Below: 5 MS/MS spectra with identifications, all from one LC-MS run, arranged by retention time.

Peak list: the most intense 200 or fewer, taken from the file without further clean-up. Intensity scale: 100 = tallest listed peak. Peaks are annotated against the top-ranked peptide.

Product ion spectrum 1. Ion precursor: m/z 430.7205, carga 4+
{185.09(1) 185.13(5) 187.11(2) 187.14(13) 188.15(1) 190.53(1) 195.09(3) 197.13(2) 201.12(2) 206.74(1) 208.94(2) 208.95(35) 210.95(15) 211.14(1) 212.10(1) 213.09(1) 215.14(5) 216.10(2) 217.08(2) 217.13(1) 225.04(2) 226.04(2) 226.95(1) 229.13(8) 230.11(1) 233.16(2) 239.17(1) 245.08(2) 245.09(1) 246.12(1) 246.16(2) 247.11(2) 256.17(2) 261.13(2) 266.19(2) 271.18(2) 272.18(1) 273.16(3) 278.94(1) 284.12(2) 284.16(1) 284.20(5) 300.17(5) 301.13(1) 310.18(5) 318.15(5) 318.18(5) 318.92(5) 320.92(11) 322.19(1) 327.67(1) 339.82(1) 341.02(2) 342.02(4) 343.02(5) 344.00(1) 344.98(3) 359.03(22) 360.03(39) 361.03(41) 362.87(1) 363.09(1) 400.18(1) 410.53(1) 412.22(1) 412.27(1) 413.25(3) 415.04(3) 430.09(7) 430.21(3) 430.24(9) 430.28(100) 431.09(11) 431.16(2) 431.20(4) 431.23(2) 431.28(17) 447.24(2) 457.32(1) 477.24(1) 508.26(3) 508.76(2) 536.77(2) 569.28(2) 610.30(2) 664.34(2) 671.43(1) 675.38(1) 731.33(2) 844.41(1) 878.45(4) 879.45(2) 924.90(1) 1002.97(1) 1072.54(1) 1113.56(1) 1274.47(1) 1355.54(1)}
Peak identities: 216.10: b3; 310.18: y2; 412.22: b5-H2O; 447.24: y3; 508.26: y8(2+); 508.76: y8(2+) isotope; 536.77: y9(2+); 610.30: y10(2+); 878.45: y7; 879.45: y7 isotope; 1072.54: y9
Possible identities:
* SGATLAFGHGFNIHYK: 90%
Formula: C80H114N22O21; Calculated mass: 1718.8529 Da; Precursor mass error: +0.0 ppm; Intensity explained: 5%; Order taken from the database: S1-A3, T4-A6, G10-I13, Y15-K16

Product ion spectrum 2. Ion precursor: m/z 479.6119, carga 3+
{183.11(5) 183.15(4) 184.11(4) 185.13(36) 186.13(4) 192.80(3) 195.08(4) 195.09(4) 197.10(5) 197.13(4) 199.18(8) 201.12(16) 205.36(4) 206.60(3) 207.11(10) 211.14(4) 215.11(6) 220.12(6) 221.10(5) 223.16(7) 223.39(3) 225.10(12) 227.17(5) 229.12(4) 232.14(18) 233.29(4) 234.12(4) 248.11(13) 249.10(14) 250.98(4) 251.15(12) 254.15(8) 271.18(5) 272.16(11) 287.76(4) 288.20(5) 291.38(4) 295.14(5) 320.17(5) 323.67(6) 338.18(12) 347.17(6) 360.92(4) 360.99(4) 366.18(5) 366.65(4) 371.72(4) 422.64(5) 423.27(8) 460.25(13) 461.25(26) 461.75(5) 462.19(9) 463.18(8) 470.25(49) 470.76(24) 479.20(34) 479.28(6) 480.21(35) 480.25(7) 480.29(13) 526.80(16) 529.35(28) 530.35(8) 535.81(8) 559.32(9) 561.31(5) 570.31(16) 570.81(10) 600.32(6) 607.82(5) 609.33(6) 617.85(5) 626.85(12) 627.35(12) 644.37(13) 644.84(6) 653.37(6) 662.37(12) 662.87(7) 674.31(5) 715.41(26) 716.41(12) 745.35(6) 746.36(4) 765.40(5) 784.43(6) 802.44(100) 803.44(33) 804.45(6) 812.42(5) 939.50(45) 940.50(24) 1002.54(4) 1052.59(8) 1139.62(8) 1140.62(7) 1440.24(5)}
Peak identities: 183.11: IS-H2O internal; 185.13: b2; 186.13: b2 isotope; 197.10: HS-CO internal; 199.18: LI-CO internal; 201.12: IS internal; 223.16: LH-CO internal; 225.10: HS internal; 227.17: LI internal; 251.15: LH internal; 254.15: AIS-H2O internal; 271.18: y2-NH3; 272.16: AIS internal; 288.20: y2; 320.17: SLH-H2O internal; 338.18: SLH internal; 461.25: y8-H2O(2+); 461.75: y8-H2O(2+) isotope; 470.25: y8(2+); 470.76: y8(2+) isotope; 526.80: y9(2+); 529.35: y4; 530.35: y4 isotope; 561.31: y10-H2O(2+); 570.31: y10(2+); 570.81: y10(2+) isotope; 617.85: y11-H2O(2+); 626.85: y11(2+); 627.35: y11(2+) isotope; 644.37: y5; 653.37: y12-H2O(2+); 662.37: y12(2+); 662.87: y12(2+) isotope; 715.41: y6; 716.41: y6 isotope; 784.43: y7-H2O; 802.44: y7; 803.44: y7 isotope; 804.45: y7 2nd isotope; 939.50: y8; 940.50: y8 isotope; 1052.59: y9; 1139.62: y10; 1140.62: y10 isotope
Possible identities:
* LAISLHSADQLIR: 99%
Formula: C63H109N19O19; Calculated mass: 1435.8147 Da; Precursor mass error: -0.6 ppm; Intensity explained: 64%; Order taken from the database: Q10-L11, I12-R13

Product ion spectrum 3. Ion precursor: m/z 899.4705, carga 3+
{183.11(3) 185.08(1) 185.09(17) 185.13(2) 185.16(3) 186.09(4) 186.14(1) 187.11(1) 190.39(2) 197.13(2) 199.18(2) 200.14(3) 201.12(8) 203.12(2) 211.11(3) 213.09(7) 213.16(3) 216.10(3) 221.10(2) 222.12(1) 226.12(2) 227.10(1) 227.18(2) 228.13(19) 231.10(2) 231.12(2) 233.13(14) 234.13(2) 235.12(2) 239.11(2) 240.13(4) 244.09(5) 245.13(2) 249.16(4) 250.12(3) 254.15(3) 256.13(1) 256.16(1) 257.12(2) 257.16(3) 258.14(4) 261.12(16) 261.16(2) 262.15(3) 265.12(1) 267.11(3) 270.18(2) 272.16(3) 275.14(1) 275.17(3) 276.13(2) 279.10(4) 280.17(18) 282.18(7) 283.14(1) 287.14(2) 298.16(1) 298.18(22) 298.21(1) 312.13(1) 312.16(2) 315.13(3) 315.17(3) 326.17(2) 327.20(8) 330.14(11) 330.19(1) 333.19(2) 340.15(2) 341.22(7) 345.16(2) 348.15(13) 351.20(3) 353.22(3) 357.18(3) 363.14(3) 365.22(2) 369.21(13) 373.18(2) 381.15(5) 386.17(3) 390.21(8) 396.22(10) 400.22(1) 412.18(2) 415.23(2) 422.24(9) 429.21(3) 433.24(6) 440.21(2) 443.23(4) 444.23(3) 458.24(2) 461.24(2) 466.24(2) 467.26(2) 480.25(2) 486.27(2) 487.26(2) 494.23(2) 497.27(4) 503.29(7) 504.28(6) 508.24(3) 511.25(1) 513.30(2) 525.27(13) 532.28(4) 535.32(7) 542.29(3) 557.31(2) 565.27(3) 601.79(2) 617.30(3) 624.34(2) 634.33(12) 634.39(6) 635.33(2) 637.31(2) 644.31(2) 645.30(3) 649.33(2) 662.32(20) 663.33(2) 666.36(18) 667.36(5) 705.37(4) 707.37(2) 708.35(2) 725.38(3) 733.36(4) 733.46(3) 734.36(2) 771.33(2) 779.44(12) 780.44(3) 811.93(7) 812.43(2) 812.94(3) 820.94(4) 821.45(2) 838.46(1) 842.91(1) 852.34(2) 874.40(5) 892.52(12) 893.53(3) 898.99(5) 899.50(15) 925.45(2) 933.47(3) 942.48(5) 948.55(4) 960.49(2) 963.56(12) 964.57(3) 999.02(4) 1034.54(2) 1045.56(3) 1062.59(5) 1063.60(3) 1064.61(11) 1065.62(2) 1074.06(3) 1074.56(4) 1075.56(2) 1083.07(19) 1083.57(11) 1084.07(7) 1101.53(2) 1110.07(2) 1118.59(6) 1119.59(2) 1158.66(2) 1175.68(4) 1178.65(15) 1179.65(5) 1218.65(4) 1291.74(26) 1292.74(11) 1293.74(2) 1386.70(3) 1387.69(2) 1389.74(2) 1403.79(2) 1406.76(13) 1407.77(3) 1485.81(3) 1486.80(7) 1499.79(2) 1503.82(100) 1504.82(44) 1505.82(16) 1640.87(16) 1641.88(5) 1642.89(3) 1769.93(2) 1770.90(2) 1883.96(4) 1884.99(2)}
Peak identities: 200.14: a2; 211.11: b2-NH3; 228.13: b2; 257.16: y2-H2O; 258.14: y2-NH3; 275.17: y2; 327.20: b3; 422.24: y3; 458.24: b4; 535.32: y4; 557.31: b5; 634.39: y5; 733.46: y6; 925.45: b9-NH3; 942.48: b9; 948.55: y8; 1045.56: y9-NH3; 1062.59: y9; 1063.60: y9 isotope; 1158.66: y10-NH3; 1175.68: y10; 1403.79: y12
Possible identities:
* LNVMVADQASTYDILNSQVVLFQK: 90%
Formula: C120H194N30O38S; Calculated mass: 2695.3891 Da; Precursor mass error: +0.2 ppm; Intensity explained: 10%; Order taken from the database: L1-N2, A6-A9, S10-Y12, D13-I14, S17-Q18, Q23-K24

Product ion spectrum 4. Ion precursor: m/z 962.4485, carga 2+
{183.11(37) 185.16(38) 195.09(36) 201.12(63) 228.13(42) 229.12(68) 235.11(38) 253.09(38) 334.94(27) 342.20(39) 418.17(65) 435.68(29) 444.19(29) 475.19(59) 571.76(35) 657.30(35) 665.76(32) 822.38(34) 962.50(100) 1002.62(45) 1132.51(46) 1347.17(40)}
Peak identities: 195.09: GH internal; 201.12: a2; 229.12: b2; 235.11: FS internal; 253.09: HD internal; 418.17: y3; 475.19: y4; 657.30: y6-H2O; 822.38: y7; 1132.51: y9
Possible identities:
* IDFTDTVFYFSLGHDF: 90%
Formula: C93H122N18O27; Calculated mass: 1922.8727 Da; Precursor mass error: +5.1 ppm; Intensity explained: 49%; Order taken from the database: I1-D2, F3-V7, F8-Y9, F10-L12, H14-F16

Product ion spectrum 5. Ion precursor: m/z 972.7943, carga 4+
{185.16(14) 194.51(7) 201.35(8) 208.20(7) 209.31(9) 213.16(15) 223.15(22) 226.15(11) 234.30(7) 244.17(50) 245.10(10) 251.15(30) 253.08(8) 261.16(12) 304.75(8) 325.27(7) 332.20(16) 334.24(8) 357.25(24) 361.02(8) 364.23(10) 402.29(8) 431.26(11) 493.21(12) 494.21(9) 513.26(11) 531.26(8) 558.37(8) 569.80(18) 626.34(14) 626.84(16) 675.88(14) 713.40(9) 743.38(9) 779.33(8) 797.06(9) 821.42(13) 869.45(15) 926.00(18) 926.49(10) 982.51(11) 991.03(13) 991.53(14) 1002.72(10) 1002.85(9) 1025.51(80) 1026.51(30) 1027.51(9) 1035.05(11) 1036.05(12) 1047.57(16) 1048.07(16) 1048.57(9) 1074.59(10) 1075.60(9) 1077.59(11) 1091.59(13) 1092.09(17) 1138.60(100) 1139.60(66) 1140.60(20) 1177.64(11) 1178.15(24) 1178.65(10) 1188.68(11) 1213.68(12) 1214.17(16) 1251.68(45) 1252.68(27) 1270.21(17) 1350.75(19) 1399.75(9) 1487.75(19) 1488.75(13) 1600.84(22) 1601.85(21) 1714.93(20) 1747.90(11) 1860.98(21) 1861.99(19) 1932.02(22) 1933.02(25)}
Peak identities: 185.16: LV-CO internal; 213.16: LV internal; 223.15: LH-CO internal; 226.15: y2-H2O; 244.17: y2; 245.10: PM(ox) internal; 251.15: LH internal; 261.16: IF internal; 332.20: LAF internal; 357.25: y3; 364.23: LHL internal; 431.26: IFGL internal; 493.21: PM(ox)FT internal; 513.26: b9(2+); 569.80: b10(2+); 626.34: b11(2+); 626.84: b11(2+) isotope; 675.88: b12(2+); 821.42: b7; 982.51: y16-NH3(2+); 991.03: y16(2+); 991.53: y16(2+) isotope; 1025.51: b9; 1026.51: b9 isotope; 1027.51: b9 2nd isotope; 1047.57: y17(2+); 1048.07: y17(2+) isotope; 1048.57: y17(2+) 2nd isotope; 1138.60: b10; 1139.60: b10 isotope; 1140.60: b10 2nd isotope; 1177.64: y19(2+); 1178.15: y19(2+) isotope; 1178.65: y19(2+) 2nd isotope; 1251.68: b11; 1252.68: b11 isotope; 1350.75: b12
Possible identities:
* KSPM(ox)FTIFGLLVLAFLLINTYRVYDSYVLHLPK: 90%
Formula: C189H291N41O45S; Calculated mass: 3887.1463 Da; Precursor mass error: +0.4 ppm; Intensity explained: 61%; Order taken from the database: K1-I7, F8-G9, L13-A14, F15-L16, I18-H30, P32-K33

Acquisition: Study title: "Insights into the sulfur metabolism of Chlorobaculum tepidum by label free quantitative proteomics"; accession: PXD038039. Sample species: Chlorobaculum tepidum TLS. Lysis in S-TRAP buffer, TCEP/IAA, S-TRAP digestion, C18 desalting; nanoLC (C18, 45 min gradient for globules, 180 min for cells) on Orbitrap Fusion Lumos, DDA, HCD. Recorded for this sample: material: whole cell lysate; time: 20 hours post incubation. The protease here was trypsin. Peptides were fragmented with HCD.